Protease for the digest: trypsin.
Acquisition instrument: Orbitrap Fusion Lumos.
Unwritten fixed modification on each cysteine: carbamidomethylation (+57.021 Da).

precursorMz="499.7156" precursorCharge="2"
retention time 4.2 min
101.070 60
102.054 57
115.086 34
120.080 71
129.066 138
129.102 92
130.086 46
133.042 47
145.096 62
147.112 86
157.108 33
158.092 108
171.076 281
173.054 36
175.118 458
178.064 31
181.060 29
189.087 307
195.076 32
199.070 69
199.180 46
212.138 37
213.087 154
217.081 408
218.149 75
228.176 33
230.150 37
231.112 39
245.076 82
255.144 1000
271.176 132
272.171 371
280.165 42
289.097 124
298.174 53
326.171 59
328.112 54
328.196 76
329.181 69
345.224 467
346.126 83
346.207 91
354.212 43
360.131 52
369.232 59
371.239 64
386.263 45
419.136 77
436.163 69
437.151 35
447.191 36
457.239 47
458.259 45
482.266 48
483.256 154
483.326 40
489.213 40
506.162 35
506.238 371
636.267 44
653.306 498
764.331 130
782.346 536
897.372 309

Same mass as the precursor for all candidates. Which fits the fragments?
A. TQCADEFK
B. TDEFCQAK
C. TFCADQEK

B. b and y ions matched: 2 for A, 9 for B and 2 for C.

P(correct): 0.99
Fragment ions: 147.11 [y1], 218.15 [y2], 346.21 [y3], 506.24 [y4], 653.31 [y5], 782.35 [y6], 897.37 [y7], 217.08 [b2], 346.13 [b3], 129.10 [y1-H2O], 130.09 [y1-NH3], 328.20 [y3-H2O], 329.18 [y3-NH3], 489.21 [y4-NH3], 764.33 [y6-H2O], 199.07 [b2-H2O], 328.11 [b3-H2O], 189.09 [a2], 360.13 [internal CQA], 436.16 [internal FCQ], 101.07 [immonium Q], 102.05 [immonium E], 120.08 [immonium F], 133.04 [immonium C(cam)]